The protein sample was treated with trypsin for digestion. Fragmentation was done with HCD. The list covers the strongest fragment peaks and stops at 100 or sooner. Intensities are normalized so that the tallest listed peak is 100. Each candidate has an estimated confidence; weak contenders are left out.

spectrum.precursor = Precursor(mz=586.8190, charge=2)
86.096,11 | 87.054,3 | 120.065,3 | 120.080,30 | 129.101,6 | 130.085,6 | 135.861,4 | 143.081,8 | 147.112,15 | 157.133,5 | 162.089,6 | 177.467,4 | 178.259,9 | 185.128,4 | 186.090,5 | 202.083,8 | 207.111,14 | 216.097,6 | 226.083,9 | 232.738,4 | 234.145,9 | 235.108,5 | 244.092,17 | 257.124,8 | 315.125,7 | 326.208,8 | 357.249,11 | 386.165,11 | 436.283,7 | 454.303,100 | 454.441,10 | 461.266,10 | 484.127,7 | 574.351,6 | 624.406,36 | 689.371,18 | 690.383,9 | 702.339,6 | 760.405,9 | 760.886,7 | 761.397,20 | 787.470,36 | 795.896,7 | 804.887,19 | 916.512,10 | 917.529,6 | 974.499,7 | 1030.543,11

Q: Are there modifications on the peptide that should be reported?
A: No reportable modification.

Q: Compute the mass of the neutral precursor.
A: M = (m/z − 1.00728) × 2 = 1171.623 Da.

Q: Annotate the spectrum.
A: 147.11 y1 +K, 357.25 y3 +PL, 454.30 y4 +P, 624.41 y6 +GL, 787.47 y7 +Y, 916.51 y8 +E, 1030.54 y9 +N, 143.08 b2 +AA, 257.12 b3 +N, 386.17 b4 +E, 129.10 y1-H2O, 130.09 y1-NH3, 216.10 int(NE-CO), 226.08 int(NE-H2O), 244.09 int(NE), 86.10 Imm-L/I, 87.05 Imm-N

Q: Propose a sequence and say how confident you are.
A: AANEYGLPPLK (confidence 0.99)

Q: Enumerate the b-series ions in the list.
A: b2, b3 and b4.

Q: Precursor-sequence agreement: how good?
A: By calculation the m/z is 586.8191, which means an error of -0.2 ppm.